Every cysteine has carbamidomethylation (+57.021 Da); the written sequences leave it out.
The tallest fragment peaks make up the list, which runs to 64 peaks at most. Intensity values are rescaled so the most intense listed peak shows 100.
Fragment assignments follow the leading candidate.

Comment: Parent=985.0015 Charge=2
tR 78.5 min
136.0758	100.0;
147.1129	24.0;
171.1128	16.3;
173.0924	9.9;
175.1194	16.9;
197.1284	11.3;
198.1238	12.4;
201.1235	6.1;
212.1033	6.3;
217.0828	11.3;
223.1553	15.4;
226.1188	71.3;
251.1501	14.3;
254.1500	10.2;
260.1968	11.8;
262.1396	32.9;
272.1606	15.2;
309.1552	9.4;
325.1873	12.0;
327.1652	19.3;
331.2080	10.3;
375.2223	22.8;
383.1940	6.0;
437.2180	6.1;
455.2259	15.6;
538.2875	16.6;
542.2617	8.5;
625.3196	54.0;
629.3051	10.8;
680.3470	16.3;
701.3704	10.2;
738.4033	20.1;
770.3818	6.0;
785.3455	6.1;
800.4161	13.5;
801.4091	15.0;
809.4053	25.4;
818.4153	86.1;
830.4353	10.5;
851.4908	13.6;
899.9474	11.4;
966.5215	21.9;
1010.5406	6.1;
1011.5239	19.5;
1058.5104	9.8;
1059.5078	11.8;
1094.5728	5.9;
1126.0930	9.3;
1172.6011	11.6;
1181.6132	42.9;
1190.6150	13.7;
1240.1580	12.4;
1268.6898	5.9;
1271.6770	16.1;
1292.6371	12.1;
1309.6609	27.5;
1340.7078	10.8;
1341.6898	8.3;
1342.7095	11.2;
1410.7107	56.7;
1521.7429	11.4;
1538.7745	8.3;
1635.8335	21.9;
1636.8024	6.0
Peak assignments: 147.1129 (y1 +K), 262.1396 (y2 +D), 375.2223 (y3 +L), 538.2875 (y4 +Y), 625.3196 (y5 +S), 738.4033 (y6 +I), 851.4908 (y7 +I), 966.5215 (y8 +D), 1094.5728 (y9 +Q), 1181.6132 (y10 +S), 1309.6609 (y11 +Q), 1410.7107 (y12 +T), 1538.7745 (y13 +Q), 1635.8335 (y14 +P), 818.4153 (y14(2+)), 899.9474 (y15(2+) +Y), 171.1128 (b2 +LG), 1292.6371 (y11-NH3), 1521.7429 (y13-NH3), 809.4053 (y14-H2O(2+)), 542.2617 (b5-NH3), 770.3818 (b7-H2O), 198.1238 (int(PQ-CO)), 201.1235 (int(IS)), 226.1188 (int(PQ)), 309.1552 (int(PQT-H2O)), 327.1652 (int(PQT)), 455.2259 (int(PQTQ)), 136.0758 (imm Y)
Sequence: LGYPQTQSQDIISYLDK (secure)
Modified residues: none
Monoisotopic mass: 1967.9840 Da
Error: +2.2 ppm
Intensity explained: 67%
Bond coverage: 15 of 16
Protein match: Vitamin B12-dependent ribonucleotide reductase (MXAN_2925, Q1D887)
Residues: 601-617
Observed mass: 1967.988 Da
Order taken from the database: L1-G2

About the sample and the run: The sample comes from Myxococcus xanthus DK 1622. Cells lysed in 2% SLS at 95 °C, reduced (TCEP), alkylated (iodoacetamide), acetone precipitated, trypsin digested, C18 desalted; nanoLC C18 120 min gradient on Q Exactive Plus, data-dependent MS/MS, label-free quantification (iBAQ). Sample conditions: strain: DK1622 derivative. Protease used: trypsin.